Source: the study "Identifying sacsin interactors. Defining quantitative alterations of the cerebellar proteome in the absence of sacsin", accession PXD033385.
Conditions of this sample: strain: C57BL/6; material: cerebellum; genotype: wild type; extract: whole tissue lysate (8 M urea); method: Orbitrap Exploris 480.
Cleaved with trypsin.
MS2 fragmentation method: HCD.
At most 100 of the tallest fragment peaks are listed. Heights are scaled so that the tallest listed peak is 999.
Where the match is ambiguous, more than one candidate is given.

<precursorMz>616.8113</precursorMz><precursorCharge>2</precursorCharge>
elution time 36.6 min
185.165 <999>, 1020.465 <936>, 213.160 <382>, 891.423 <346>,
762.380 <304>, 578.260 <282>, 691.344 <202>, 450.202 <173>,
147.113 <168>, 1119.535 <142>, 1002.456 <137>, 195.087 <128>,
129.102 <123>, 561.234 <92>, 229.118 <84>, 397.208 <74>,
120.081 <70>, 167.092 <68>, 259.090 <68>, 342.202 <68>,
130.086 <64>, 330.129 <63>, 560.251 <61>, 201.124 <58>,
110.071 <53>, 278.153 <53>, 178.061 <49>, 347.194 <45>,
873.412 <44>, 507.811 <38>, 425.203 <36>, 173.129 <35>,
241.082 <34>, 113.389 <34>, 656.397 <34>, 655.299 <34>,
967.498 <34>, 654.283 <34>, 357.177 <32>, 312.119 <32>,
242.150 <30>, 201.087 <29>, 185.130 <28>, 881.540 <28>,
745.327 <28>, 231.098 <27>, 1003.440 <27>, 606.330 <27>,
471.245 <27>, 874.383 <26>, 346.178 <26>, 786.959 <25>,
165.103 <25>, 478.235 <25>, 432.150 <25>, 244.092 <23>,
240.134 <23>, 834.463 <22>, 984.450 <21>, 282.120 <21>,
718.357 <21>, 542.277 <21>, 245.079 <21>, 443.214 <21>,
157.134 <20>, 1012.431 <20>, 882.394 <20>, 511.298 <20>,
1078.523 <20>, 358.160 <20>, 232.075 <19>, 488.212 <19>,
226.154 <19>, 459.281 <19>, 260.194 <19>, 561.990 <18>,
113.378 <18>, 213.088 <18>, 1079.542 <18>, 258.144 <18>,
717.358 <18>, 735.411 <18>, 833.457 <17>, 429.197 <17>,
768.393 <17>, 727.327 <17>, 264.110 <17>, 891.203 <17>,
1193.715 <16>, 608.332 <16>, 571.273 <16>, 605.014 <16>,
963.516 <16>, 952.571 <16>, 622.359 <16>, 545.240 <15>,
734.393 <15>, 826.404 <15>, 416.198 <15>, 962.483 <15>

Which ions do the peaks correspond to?
147.11 y1, 347.19 y3, 450.20 y4, 578.26 y5, 691.34 y6, 346.18 y6²⁺, 762.38 y7, 891.42 y8, 1020.47 y9, 1119.54 y10, 213.16 b2, 342.20 b3, 471.25 b4, 542.28 b5, 129.10 y1-H2O, 130.09 y1-NH3, 258.14 y2-H2O, 560.25 y5-H2O, 561.23 y5-NH3, 873.41 y8-H2O, 1002.46 y9-H2O, 1003.44 y9-NH3, 185.17 a2, 157.13 int(AI-CO), 185.13 int(AI), 201.09 int(EA), 201.12 int(VE-CO), 229.12 int(VE), 231.10 int(EE-CO), 232.08 int(QC), 241.08 int(EE-H2O), 242.15 int(IQ), 259.09 int(EE), 312.12 int(EEA-H2O), 330.13 int(EEA), 358.16 int(VEE), 416.20 int(AIQC), 429.20 int(VEEA), 443.21 int(EEAI)

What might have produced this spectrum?
LVEEAIQCAEK
Probability: 0.99
Other possibilities: none in contention

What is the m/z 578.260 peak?
m/z: 578.260 | Ion: y5 | Description: the last 5 residues (QCAEK), charge 1+

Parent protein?
Enoyl-CoA hydratase, mitochondrial (ECHS1, P30084, Homo sapiens), residues 218 to 228 (shared; other genes: 1).